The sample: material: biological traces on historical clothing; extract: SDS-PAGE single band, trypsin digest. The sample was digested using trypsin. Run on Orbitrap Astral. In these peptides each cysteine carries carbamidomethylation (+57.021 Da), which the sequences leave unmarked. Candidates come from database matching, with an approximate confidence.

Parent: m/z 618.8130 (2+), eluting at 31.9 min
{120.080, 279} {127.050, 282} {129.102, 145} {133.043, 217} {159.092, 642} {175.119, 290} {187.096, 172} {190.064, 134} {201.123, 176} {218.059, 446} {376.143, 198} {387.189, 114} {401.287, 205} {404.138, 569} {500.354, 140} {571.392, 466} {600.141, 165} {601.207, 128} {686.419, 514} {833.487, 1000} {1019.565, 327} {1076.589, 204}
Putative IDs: {"CGWFDAVILR": "confident"}
Modifications: only the fixed ones
Elemental formula: C57H85N15O14S
Error: -0.5 ppm
Share of listed intensity explained: 83%
Bonds covered: 8 of 9
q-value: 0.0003
Order taken from the database: none
Identified fragments:
  175.119 y(1)
  401.287 y(3)
  500.354 y(4)
  571.392 y(5)
  686.419 y(6)
  833.487 y(7)
  1019.565 y(8)
  1076.589 y(9)
  218.059 b(2)
  404.138 b(3)
  133.043 a(1)
  190.064 a(2)
  376.143 a(3)
  120.080 imm(F)
  159.092 imm(W)